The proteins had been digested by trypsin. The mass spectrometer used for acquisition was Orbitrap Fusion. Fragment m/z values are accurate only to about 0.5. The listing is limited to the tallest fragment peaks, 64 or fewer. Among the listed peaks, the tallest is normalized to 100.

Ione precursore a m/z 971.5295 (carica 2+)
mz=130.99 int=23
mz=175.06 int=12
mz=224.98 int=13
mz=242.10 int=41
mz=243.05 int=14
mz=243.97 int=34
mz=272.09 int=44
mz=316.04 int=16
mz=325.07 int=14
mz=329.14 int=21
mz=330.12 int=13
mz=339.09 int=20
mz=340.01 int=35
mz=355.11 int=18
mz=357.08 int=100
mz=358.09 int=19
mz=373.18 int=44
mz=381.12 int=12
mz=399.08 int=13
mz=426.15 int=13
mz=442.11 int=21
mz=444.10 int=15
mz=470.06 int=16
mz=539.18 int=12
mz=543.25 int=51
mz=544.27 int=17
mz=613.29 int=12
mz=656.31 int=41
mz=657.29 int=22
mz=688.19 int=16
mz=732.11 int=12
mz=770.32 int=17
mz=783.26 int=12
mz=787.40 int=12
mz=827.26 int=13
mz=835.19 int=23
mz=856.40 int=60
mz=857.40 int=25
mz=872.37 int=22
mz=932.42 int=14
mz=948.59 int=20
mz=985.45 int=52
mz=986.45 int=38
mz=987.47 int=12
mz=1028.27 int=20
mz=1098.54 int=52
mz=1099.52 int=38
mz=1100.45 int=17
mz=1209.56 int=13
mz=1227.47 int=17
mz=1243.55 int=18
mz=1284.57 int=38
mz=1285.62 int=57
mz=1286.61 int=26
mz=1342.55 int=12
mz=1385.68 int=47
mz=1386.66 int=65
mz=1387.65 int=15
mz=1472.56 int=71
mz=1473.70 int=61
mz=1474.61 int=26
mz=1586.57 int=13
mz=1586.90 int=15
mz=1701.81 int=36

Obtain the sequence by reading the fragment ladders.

The neutral mass is 1941.044 Da for the 2+ precursor at m/z 971.5295.

We read the y series from the C-terminus, starting from water plus a proton (19.018):
y1 175.06: +156.04 = R
y2 272.09: +97.03 = P
y3 373.18: +101.09 = T
y5 543.25: +170.07 = a gap, perhaps A + V, or G + L/I
y6 656.31: +113.06 = L/I
y8 856.40: +200.09 = a gap, perhaps A + E, or L/I + S, or T + V
y9 985.45: +129.05 = E
y10 1098.54: +113.09 = L/I
y11 1227.47: +128.93 = E
y12 1284.57: +57.10 = G
y13 1385.68: +101.11 = T
y14 1472.56: +86.88 = S
Between the last y ion and the whole peptide (MH+): 469.49 = a gap that this step does not resolve

From a start of one proton (1.007), the b ions read from the N-terminal end:
b2 242.10: +241.09 = a gap, perhaps K/Q + L/I
b3 357.08: +114.98 = D
b4 470.06: +112.98 = L/I

Putting the steps together: (241.09 Da)DLSTGELE(200.09 Da)L(170.07 Da)TPR. This is not a full sequence. Read L as L or I.

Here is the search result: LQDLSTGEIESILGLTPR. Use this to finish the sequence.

The gap of 241.09 is LQ, calculated 241.143.
The gap of 200.09 is SI, calculated 200.116.
The gap of 170.07 is GL, calculated 170.106.
Its calculated mass is 1941.042 Da, and the precursor gives 1941.044.

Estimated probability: 99%
Ions assigned: 175.06 [y1]; 272.09 [y2]; 373.18 [y3]; 543.25 [y5]; 656.31 [y6]; 856.40 [y8]; 985.45 [y9]; 1098.54 [y10]; 1227.47 [y11]; 1284.57 [y12]; 1385.68 [y13]; 1472.56 [y14]; 242.10 [b2]; 357.08 [b3]; 470.06 [b4]; 355.11 [y3-H2O]; 1209.56 [y11-H2O]; 224.98 [b2-NH3]; 339.09 [b3-H2O]; 340.01 [b3-NH3]; 539.18 [b5-H2O]; 827.26 [b8-NH3]; 329.14 [a3]; 442.11 [a4]; 358.09 [b3 isotope]; 544.27 [y5 isotope]; 657.29 [y6 isotope]; 857.40 [y8 isotope]; 986.45 [y9 isotope]; 1099.52 [y10 isotope]; 1473.70 [y14 isotope]